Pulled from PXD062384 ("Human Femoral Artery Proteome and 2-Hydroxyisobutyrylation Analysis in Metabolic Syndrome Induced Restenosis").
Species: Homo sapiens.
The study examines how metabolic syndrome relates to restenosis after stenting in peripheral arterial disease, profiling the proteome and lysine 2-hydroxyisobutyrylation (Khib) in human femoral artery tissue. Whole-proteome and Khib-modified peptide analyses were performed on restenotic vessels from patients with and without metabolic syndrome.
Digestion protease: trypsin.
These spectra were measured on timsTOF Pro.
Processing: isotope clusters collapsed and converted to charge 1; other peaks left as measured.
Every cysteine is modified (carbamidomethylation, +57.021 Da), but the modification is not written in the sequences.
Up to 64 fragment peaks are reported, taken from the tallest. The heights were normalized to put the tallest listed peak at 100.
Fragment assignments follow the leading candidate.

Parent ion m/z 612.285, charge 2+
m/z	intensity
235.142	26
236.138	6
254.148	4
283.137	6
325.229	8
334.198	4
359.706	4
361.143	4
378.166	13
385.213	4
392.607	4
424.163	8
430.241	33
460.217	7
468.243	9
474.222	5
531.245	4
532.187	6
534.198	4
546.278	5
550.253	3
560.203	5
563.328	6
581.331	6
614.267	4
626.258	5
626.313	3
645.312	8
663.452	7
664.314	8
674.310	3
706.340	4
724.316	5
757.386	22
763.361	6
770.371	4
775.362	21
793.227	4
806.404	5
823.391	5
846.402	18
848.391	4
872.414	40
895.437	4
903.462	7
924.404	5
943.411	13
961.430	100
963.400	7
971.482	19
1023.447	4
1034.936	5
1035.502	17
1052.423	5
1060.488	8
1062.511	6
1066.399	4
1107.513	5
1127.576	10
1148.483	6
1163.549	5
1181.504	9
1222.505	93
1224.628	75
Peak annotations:
ion	m/z
y8	961.43
y3	430.24
a2	235.14
y6	775.36
y7	846.40
y8-H2O	943.41
b3	378.17
y9	1060.49
y5	674.31
b5	550.25
Shortlist:
* YVDATEDPWK [99%]
PTMs: none
Formula: C56H78N12O19
Theoretical neutral mass: 1222.5506 Da
Share of listed intensity explained: 31%
Bonds covered: 6 of 9
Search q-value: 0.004
Source protein: S-formylglutathione hydrolase (ESD, P10768)
Position in protein: 106-115
Precursor neutral mass: 1222.555 Da
Termini: one end was not made by the enzyme
Residues whose order the peaks leave open: E6-D7, P8-K10